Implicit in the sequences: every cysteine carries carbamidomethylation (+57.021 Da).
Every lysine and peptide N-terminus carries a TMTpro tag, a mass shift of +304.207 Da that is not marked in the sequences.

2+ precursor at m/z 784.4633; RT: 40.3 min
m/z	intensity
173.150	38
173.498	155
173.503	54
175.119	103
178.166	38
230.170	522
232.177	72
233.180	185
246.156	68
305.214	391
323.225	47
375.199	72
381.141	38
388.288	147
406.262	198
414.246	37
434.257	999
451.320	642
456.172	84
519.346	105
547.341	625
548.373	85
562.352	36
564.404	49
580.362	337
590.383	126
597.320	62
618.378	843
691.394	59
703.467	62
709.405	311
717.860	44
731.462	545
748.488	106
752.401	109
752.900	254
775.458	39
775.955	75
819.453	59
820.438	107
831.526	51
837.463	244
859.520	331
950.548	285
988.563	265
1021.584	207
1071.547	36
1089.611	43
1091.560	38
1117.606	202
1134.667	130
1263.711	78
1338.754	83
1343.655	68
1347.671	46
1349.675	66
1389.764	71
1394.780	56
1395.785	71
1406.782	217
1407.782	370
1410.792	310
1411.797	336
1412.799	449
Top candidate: ELALQEEK (confidence 50%); else EIALQEEK (confidence 50%)
The sequence fits with Ile and with Leu.
Observed mass: 1566.912 Da
Ions assigned for the leading candidate:
434.257	b1+
618.378	b3+
451.320	y1+
547.341	b2+
731.462	b4+
305.214	tag ion
580.362	y2+
859.520	b5+
709.405	y3+
950.548	y5+
988.563	b6+
837.463	y4+
1021.584	y6+
1117.606	b7+
406.262	a1+
1134.667	y7+
590.383	a3+
820.438	y4-NH3+
519.346	a2+
775.955	precursor-NH3++
703.467	a4+
819.453	y4-H2O+
691.394	y3-H2O+
831.526	a5+
1089.611	a7+
775.458	precursor-H2O++
562.352	y2-H2O+

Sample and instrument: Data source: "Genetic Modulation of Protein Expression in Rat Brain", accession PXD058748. This sample is of Rattus norvegicus origin. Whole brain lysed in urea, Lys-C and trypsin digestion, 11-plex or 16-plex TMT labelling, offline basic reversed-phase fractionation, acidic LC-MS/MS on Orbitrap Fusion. Experimental condition: material: whole brain. Cleavage enzyme: trypsin. The fragmentation method was HCD, and the measurements were made on Orbitrap Fusion.